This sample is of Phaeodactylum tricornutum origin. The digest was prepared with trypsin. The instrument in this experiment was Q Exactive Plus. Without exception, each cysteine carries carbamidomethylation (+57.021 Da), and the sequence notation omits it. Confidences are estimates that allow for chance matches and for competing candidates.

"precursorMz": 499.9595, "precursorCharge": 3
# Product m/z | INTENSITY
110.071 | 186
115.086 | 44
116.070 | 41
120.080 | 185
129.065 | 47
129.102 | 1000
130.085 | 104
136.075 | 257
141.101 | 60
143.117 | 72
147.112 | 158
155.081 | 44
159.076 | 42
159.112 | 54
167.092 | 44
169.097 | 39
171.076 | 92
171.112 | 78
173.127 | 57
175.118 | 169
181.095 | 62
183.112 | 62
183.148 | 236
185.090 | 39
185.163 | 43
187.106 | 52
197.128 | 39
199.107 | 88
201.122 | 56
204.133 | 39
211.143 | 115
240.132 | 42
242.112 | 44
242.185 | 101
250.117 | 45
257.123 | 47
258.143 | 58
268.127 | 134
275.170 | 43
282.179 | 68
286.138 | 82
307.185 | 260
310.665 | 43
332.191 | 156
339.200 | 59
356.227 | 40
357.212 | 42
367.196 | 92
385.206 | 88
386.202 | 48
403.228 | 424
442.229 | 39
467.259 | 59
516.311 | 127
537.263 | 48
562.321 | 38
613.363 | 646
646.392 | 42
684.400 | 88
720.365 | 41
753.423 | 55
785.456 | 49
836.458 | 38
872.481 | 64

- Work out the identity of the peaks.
  * 147.11 = y1 +K
* 275.17 = y2 +Q
* 332.19 = y3 +G
* 403.23 = y4 +A
* 516.31 = y5 +I
* 613.36 = y6 +P
* 307.19 = y6++
* 684.40 = y7 +A
* 872.48 = y9 +ST
* 242.19 = b2 +LK
* 357.21 = b7++
* 129.10 = y1-H2O
* 130.09 = y1-NH3
* 258.14 = y2-NH3
* 386.20 = y4-NH3
* 257.12 = int(AGQ)
* 268.13 = int(PTS-H2O)
* 282.18 = int(API)
* 286.14 = int(PTS)
* 339.20 = int(PIAG)
* 385.21 = int(PTSV)
* 467.26 = int(PIAGQ)

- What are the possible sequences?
  LKPTSVSTAPIAGQK
Conf.: 99%

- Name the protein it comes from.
  UDP-Glucose-Pyrophosphorylase/Phosphoglucomutase (UGP/PGM, B7GE51), residues 471 to 485.